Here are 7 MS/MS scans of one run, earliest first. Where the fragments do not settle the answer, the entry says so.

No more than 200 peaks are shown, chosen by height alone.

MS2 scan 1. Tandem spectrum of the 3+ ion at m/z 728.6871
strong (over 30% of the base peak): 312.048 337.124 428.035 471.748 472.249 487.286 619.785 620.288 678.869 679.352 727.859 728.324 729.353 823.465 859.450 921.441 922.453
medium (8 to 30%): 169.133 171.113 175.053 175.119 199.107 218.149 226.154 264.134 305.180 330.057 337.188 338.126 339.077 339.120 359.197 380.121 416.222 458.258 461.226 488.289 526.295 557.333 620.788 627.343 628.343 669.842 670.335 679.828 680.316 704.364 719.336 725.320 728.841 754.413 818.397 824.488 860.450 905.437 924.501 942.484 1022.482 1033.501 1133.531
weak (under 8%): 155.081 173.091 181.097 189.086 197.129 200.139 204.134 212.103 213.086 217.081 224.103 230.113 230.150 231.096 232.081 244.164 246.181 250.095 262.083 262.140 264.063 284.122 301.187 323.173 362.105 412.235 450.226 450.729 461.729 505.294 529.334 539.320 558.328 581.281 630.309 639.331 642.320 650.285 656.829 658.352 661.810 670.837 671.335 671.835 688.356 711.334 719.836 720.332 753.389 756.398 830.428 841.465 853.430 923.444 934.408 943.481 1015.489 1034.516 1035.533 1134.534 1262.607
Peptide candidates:
1) KTEVVM(+15.99)NSQQTPVGT(+79.97)PKDK picked at isotope +1 (confidence 99%)
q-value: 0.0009 | Precursor neutral mass: 2183.039 Da (M+1 peak) | Residues the ladder does not order: K1-T2, P12-V13, G14-T15, P16-K17, D18-K19
Fragment assignments: 921.441 y8 | 823.465 y8-98 | 487.286 y4 | 557.333 b5 | 1033.501 b9 | 458.258 b4 | 1022.482 y9 | 627.343 y6-98 | 488.289 y4 M+1 | 725.320 y6 | 461.226 y8^2 | 1133.531 y10-17 | 924.501 y9-98 | 818.397 b7 | 359.197 b3 | 628.343 y6-98 M+1 | 704.364 b6 | 754.413 b7-64 | 905.437 b8 | 581.281 b10^2 | 529.334 a5 | 262.140 y2 | 230.150 b2 | 1262.607 b11 | 1134.534 y10-17 M+1 | 461.729 y8^2 M+1 | 412.235 y8-98^2 | 650.285 y5-18 | 1015.489 b9-18 | 539.320 b5-18

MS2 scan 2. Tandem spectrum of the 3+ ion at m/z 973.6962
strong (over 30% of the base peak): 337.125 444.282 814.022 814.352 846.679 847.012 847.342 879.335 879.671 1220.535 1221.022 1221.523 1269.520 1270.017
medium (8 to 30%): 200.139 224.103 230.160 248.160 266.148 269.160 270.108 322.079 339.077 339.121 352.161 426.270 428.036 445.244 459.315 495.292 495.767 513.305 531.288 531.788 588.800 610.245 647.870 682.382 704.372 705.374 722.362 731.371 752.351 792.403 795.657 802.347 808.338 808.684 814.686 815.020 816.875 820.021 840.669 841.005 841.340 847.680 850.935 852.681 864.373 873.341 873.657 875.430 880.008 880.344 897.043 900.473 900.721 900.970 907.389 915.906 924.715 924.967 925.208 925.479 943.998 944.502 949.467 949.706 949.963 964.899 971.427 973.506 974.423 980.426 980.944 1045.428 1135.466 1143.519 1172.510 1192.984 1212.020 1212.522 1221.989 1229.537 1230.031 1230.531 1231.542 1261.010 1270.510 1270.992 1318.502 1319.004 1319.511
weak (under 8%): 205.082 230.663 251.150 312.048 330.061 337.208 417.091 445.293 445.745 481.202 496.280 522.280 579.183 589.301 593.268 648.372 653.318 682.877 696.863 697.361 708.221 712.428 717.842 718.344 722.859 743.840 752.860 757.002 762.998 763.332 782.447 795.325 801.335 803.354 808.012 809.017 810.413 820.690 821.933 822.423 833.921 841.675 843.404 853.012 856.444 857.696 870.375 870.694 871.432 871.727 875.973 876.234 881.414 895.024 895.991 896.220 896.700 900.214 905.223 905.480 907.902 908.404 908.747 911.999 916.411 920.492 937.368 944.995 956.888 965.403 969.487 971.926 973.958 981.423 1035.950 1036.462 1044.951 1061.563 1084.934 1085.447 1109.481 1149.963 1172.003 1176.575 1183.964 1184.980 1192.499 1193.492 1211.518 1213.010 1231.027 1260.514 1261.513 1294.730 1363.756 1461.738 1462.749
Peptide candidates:
1) GQPGS(+79.97)QEES(+79.97)EES(+79.97)EEDATSEVDKRR (confidence 80%)
Precursor neutral mass: 2918.067 Da
Fragment assignments: 531.288 y9^2 | 230.160 y3^2 | 531.788 y9^2 M+1 | 1319.004 y22-98^2 M+1 | 459.315 y3 | 588.800 y10^2 | 1318.502 y22-98^2 | 1319.511 y22-98^2 M+2 | 495.767 y8^2 | 964.899 y16-98^2 | 445.244 y7^2 | 816.875 y14-98^2 | 752.351 y13-98^2 | 752.860 y13-98^2 M+1 | 795.325 b8-98 | 911.999 y22^3 | 337.208 y5^2 | 965.403 y16-98^2 M+1 | 1176.575 y10 | 653.318 y11^2 | 445.745 y7^2 M+1 | 589.301 y10^2 M+1 | 718.344 y12^2 M+1 | 522.280 y9-18^2 | 717.842 y12^2 | 230.663 y3^2 M+1 | 801.335 y13^2 | 1061.563 y9

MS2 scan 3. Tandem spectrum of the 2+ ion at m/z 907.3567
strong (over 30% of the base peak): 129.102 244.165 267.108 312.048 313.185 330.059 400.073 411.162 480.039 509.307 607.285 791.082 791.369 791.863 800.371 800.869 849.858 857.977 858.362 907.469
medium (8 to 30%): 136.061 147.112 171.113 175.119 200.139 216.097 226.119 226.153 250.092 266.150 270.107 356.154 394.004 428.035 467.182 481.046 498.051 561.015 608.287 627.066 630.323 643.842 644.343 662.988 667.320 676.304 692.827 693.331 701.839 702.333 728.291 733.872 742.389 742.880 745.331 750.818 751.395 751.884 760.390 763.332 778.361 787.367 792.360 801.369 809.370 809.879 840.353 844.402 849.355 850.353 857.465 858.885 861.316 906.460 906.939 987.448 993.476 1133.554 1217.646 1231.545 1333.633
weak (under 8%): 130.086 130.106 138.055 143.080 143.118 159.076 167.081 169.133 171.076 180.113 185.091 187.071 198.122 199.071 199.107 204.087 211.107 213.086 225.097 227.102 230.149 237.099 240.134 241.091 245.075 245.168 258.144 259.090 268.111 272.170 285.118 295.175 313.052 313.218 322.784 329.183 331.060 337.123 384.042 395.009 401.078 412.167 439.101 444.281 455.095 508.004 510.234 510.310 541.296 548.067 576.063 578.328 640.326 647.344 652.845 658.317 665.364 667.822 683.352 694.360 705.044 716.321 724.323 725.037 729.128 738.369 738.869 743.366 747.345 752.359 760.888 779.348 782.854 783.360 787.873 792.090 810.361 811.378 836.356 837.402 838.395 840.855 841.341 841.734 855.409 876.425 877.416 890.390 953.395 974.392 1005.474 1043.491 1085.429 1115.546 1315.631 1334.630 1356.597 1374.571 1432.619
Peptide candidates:
1) NTS(+79.97)AEKELSS(+79.97)PVS(+79.97)PK (confidence 95%)
Precursor neutral mass: 1812.699 Da | Residues the ladder does not order: N1-T2, S3-E5, K6-E7, S9-S10
Fragment assignments: 129.102 y1-18 | 244.165 y2 | 509.307 y5-98 | 607.285 y5 | 411.162 y3 | 313.185 y3-98 | 858.362 precursor-98^2 | 750.818 y13-98^2 | 226.153 y2-18 | 216.097 b2 | 676.304 y6-98 | 147.112 y1 | 356.154 b4-98 | 1333.633 y12-98 | 861.316 y7 | 763.332 y7-98 | 667.320 y12-98^2 | 608.287 y5 M+1 | 1231.545 y10 | 1133.554 y10-98 | 953.395 b8 | 245.168 y2 M+1 | 510.310 y5-98 M+1 | 1334.630 y12-98 M+1 | 876.425 y8-98 | 1085.429 y9-18 | 130.086 y1-17 | 974.392 y8 | 667.822 y12-98^2 M+1 | 285.118 b3-98 | 510.234 y4 | 329.183 int. AEK | 412.167 y3 M+1 | 199.071 b2-17 | 130.106 y1-18 M+1

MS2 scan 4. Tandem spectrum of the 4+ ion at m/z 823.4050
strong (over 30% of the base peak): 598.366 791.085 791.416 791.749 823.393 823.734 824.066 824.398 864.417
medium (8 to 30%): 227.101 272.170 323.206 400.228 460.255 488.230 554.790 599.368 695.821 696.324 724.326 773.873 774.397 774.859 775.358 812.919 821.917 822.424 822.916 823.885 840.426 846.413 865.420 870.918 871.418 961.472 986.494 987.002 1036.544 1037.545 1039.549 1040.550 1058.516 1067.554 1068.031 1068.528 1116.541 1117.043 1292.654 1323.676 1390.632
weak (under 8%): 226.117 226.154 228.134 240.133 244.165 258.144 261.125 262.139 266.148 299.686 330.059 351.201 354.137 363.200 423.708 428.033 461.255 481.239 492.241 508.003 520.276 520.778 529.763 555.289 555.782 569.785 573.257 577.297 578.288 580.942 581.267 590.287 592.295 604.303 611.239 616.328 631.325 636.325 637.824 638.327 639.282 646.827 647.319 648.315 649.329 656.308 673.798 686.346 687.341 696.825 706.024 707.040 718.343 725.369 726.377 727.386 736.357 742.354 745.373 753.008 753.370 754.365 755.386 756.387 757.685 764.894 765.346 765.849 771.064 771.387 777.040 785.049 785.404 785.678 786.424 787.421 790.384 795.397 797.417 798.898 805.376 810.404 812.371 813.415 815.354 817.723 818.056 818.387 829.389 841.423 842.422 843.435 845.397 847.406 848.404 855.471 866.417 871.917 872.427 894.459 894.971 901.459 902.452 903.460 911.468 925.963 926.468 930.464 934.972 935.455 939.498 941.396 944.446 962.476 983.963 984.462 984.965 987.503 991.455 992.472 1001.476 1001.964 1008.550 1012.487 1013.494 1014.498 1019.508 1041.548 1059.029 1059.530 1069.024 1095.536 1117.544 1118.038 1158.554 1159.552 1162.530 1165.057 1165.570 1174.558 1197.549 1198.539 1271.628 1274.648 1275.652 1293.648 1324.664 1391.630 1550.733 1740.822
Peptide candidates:
1) KYGGSVGSQPPPPAPEPGPVPSS(+79.97)PSQEPPTKR picked at isotope +1 (confidence 90%)
Precursor neutral mass: 3289.591 Da (M+1 peak) | Residues the ladder does not order: K1-V6, P13-A14, P17-V20, P21-S23, Q26-E27, P28-R32
Fragment assignments: 864.417 b9 | 598.366 y5 | 865.420 b9 M+1 | 1116.541 y21^2 | 1039.549 y9 | 870.918 y16^2 | 871.418 y16^2 M+1 | 1067.554 y21-98^2 | 599.368 y5 M+1 | 961.472 b10 | 1117.043 y21^2 M+1 | 846.413 b9-18 | 1323.676 b14 | 696.324 y12^2 M+1 | 1292.654 y12-98 | 1390.632 y12 | 1040.550 y9 M+1 | 554.790 y10-98^2 | 460.255 int. PPPPA | 695.821 y12^2 | 1058.516 b11 | 592.295 b6 | 351.201 int. PGPV | 555.289 y10-98^2 M+1 | 1117.544 y21^2 M+2 | 646.827 y12-98^2 | 983.963 y18^2 | 1293.648 y12-98 M+1 | 266.148 int. PPA | 871.917 y16^2 M+2 | 520.276 y9^2 | 363.200 int. PPPA | 718.343 b8-18 | 866.417 b9 M+2 | 299.686 y5^2 | 984.462 y18^2 M+1 | 578.288 b12^2 | 649.329 b7 | 1165.057 y22^2 | 962.476 b10 M+1 | 984.965 y18^2 M+2 | 520.778 y9^2 M+1 | 423.708 b9-18^2 | 461.255 int. PPPPA M+1 | 580.942 y16^3 | 577.297 int. PEPGPV | 1118.038 y21^2 M+3 | 736.357 b8 | 656.308 y18^3 | 934.972 y18-98^2 | 1391.630 y12 M+1 | 492.241 int. PPAPE | 529.763 b11^2 | 935.455 y17^2 | 1041.548 y9 M+2 | 1174.558 b24^2 | 696.825 y12^2 M+2 | 944.446 b10-17 | 855.471 y7 | 481.239 b10^2 | 777.040 y22^3 | 569.785 b12-17^2 | 631.325 b7-18 | 1740.822 y16

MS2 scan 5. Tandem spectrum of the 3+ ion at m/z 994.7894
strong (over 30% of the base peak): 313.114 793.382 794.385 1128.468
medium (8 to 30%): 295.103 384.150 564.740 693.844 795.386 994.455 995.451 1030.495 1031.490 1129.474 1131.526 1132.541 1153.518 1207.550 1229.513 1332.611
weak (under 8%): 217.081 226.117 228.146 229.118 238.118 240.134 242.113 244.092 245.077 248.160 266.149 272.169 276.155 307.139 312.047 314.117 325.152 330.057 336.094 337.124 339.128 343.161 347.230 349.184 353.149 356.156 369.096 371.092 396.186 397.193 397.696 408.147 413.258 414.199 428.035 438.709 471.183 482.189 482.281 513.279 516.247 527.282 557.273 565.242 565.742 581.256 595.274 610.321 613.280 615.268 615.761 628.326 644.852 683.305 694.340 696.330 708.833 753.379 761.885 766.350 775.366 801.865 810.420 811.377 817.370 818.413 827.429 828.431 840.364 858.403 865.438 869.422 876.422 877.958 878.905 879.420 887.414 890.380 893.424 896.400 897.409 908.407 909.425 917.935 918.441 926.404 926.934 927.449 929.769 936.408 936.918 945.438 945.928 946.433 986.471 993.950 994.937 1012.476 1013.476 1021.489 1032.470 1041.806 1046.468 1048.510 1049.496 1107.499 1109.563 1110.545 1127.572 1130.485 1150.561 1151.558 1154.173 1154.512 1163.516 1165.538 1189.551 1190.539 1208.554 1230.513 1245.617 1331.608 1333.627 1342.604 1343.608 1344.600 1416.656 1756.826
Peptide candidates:
1) RAGKS(+79.97)GTSTPTTPGSTAITPGT(+79.97)PPSYSSR picked at isotope +2 (confidence 35%)
2) RAGKSGTST(+79.97)PTTPGSTAITPGT(+79.97)PPSYSSR picked at isotope +2 (confidence 20%)
3) RAGKSGT(+79.97)STPTTPGSTAITPGT(+79.97)PPSYSSR picked at isotope +2 (confidence 15%)
4) RAGKSGTS(+79.97)TPTTPGSTAITPGT(+79.97)PPSYSSR picked at isotope +2 (confidence 15%)
Precursor neutral mass: 2981.346 Da (M+2 peak)
Fragment assignments under the best match: 793.382 y7 | 794.385 y7 M+1 | 1128.468 y10 | 1030.495 y10-98 | 1129.474 y10 M+1 | 564.740 y10^2 | 1031.490 y10-98 M+1 | 1207.550 b12-18 | 1229.513 y11 | 795.386 y7 M+2 | 1131.526 y11-98 | 1127.572 b12-98 | 1130.485 y10 M+2 | 696.330 y6 | 1230.513 y11 M+1 | 1342.604 y12 | 876.422 b18^2 | 908.407 b9-18 | 775.366 y7-18 | 228.146 b2 | 336.094 int. PGT(+79.97) | 438.709 y8-98^2 | 1343.608 y12 M+1 | 565.242 y10^2 M+1 | 615.268 y11^2 | 917.935 b19-18^2 | 926.404 b9 | 1208.554 b12-18 M+1 | 565.742 y10^2 M+2 | 811.377 b17-17^2 | 1163.516 y23-18^2 | 527.282 int. PGSTAI | 242.113 int. PGS | 1344.600 y12 M+2 | 414.199 int. PGSTA | 828.431 b9-98 | 918.441 b19-18^2 M+1 | 343.161 int. TPGS | 1107.499 b11-17 | 482.281 b5-98 | 613.280 b12^2 | 926.934 b19^2 | 827.429 b18-98^2 | 877.958 b19-98^2 | 413.258 b4 | 349.184 y3 | 581.256 y5-18

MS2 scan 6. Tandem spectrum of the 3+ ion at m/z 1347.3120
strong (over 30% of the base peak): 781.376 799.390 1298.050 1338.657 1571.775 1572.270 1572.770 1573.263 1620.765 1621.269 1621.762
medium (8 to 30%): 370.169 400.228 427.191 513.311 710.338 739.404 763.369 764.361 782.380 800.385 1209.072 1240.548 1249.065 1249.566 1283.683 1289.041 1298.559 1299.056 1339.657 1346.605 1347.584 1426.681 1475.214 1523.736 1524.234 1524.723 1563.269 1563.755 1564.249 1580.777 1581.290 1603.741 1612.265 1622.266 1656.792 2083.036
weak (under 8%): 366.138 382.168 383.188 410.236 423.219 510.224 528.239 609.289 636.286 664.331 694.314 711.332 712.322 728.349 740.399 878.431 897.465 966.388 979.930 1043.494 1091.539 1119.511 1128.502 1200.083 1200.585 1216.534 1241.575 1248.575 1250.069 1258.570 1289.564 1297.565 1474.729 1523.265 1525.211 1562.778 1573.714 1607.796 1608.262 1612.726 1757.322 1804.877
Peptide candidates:
1) TGPSGQSLAPPPPPYRQPPGVPNGPSS(+79.97)PTNESAPELPQR picked at isotope +1 (confidence 75%)
2) TGPSGQSLAPPPPPYRQPPGVPNGPS(+79.97)SPTNESAPELPQR picked at isotope +1 (confidence 10%)
Precursor neutral mass: 4038.914 Da (M+1 peak)
Fragment assignments under the best match: 1572.270 y30-98^2 M+1 | 1621.269 y30^2 M+1 | 1572.770 y30-98^2 M+2 | 1571.775 y30-98^2 | 781.376 b9-18 | 1621.762 y30^2 M+2 | 1620.765 y30^2 | 1573.263 y30-98^2 M+3 | 799.390 b9 | 1338.657 y12 | 1339.657 y12 M+1 | 400.228 y3 | 1622.266 y30^2 M+3 | 782.380 b9-18 M+1 | 739.404 y6 | 1612.265 y30-17^2 | 710.338 b8-18 | 370.169 int. PSGQ | 513.311 y4 | 728.349 b8 | 1523.265 y29-98^2 | 1474.729 y28-98^2 | 510.224 b6-18 | 897.465 y8 | 528.239 b6 | 878.431 b10-18 | 711.332 b8-17 | 382.168 b5-18

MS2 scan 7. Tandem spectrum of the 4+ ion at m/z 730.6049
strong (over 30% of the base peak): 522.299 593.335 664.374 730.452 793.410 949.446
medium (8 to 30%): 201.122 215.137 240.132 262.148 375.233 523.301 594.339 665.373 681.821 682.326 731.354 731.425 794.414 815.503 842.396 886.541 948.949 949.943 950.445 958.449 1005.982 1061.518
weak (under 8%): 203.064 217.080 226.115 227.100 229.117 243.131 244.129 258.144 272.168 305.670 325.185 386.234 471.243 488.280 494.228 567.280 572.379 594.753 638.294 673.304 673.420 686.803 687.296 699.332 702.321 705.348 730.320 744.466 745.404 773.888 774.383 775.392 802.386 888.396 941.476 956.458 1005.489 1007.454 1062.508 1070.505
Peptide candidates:
1) KEKPELSEPSHLNGPSS(+79.97)DLEAAFLSR picked at isotope +1 (confidence 40%)
2) KEKPELSEPSHLN(+0.98)GPS(+79.97)SDLEAAFLSR (confidence 25%)
3) KEKPELSEPSHLNGPS(+79.97)SDLEAAFLSR picked at isotope +1 (confidence 20%)
Precursor neutral mass: 2918.390 Da (M+1 peak)
Fragment assignments under the best match: 664.374 y6 | 522.299 y4 | 593.335 y5 | 793.410 y7 | 949.446 b17^2 | 375.233 y3 | 201.122 int. LS | 262.148 y2 | 665.373 y6 M+1 | 949.943 b17^2 M+1 | 523.301 y4 M+1 | 794.414 y7 M+1 | 215.137 int. EL-28 | 594.339 y5 M+1 | 950.445 b17^2 M+2 | 240.132 b2-18 | 227.100 int. PE | 775.392 y7-18 | 941.476 b8 | 774.383 b14^2 M+1 | 243.131 int. EL | 386.234 b3 | 471.243 b8^2 | 773.888 b14^2 | 888.396 y16-18^2 | 686.803 y12^2 | 594.753 y10^2 | 217.080 int. SE | 258.144 b2 | 229.117 int. DL

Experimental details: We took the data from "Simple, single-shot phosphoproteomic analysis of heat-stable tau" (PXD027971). The study covers Macaca mulatta and Rattus norvegicus. Heat-stable (boiled, high salt, beta-mercaptoethanol) brain lysate; DTT or TCEP reduction, iodoacetamide alkylation, trypsin digestion, C18 desalting; total or TiO2-enriched phosphopeptides; nanoAcquity C18 140 min gradient, Q Exactive Plus, top-20 DDA HCD. Sample details: material: dorsolateral prefrontal cortex; time: 25.3 years of age; age group: aged; extract: heat-stable fraction, TiO2 phosphopeptide enrichment. The digestion used trypsin.